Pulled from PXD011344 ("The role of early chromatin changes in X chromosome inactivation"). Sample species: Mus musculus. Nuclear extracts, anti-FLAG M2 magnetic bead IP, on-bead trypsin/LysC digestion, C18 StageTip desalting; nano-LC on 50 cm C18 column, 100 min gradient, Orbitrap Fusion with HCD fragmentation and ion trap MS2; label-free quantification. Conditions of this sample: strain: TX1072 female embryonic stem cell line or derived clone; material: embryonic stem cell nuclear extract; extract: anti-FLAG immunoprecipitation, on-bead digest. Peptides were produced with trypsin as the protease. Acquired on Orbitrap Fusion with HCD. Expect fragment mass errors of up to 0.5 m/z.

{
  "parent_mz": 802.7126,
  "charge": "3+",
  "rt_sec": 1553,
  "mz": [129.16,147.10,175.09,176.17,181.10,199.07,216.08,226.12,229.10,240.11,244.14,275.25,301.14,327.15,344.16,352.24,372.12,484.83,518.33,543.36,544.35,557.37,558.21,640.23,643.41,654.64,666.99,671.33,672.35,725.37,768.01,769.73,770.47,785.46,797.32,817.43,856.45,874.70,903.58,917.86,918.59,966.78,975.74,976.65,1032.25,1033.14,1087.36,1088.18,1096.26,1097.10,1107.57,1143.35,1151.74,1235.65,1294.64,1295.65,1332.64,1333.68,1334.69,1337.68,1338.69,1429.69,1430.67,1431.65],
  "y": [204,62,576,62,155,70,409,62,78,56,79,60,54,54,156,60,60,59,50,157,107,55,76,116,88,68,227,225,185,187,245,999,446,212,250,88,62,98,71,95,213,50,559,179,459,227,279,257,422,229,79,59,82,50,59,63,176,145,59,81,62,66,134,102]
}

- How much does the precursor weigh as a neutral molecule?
  2405.116 Da. Working: subtract the proton mass 1.00728 from the m/z, then multiply by 3.

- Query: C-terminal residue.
  It is lysine (K).

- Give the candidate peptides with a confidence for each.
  {"SQQLDSNVAMPKSEDEEGWKK": "99%"}

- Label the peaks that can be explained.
  y1-H2O+ = 129.16, y1+ = 147.10, b2-NH3+ = 199.07, b2+ = 216.08, y2+ = 275.25, b3-NH3+ = 327.15, b3+ = 344.16, y4+ = 518.33, y11++ = 666.99, y13++ = 768.01, y14++ = 817.43, y15++ = 874.70, y16++ = 917.86, y17++ = 975.74, y18++ = 1032.25, y19++ = 1096.26, y9+ = 1107.57, y10+ = 1235.65, y11+ = 1332.64, y11+ isotope = 1333.68

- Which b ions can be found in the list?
  b2 and b3.

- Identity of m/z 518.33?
  The annotation at m/z 518.33 is y4+, which stands for the last 4 residues (GWKK), charge 1+.